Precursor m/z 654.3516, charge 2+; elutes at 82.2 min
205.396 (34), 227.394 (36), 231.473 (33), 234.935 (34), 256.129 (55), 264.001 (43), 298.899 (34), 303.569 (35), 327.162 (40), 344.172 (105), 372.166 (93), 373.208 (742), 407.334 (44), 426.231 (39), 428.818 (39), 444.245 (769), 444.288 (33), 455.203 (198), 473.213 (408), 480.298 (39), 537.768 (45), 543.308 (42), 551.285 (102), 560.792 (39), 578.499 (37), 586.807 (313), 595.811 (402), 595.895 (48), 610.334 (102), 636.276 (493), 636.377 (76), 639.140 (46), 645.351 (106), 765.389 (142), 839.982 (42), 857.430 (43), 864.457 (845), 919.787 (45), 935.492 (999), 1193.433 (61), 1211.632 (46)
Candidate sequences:
1) SSFSRTVVAPSAV (fairly high, 90%)
Modifications: none | Molecular formula: C57H94N16O19 | Calculated monoisotopic mass: 1306.6881 Da | Precursor error: +0.4 ppm | Matched intensity: 66%
Assigned peaks:
- b9, 935.492
- b8, 864.457
- y5, 444.245
- y4, 373.208
- b12²⁺, 595.811
- b12-H2O²⁺, 586.807
- b7, 765.389
- precursor-H2O²⁺, 645.351
- b11-H2O²⁺, 551.285
- internal APS, 256.129
- y6, 543.308
- y5-H2O, 426.231

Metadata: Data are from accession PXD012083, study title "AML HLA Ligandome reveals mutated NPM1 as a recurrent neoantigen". Biological source: Homo sapiens. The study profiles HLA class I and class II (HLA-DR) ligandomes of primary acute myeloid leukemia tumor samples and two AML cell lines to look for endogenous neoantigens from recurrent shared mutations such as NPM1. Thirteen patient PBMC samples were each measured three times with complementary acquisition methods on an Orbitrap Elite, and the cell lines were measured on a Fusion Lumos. Sample details: material: peripheral blood mononuclear cells; clinical group: acute myeloid leukemia; extract: HLA-bound peptides (immunoprecipitation). Peptides analyzed as is, no protease digest. Fragmentation method: CID.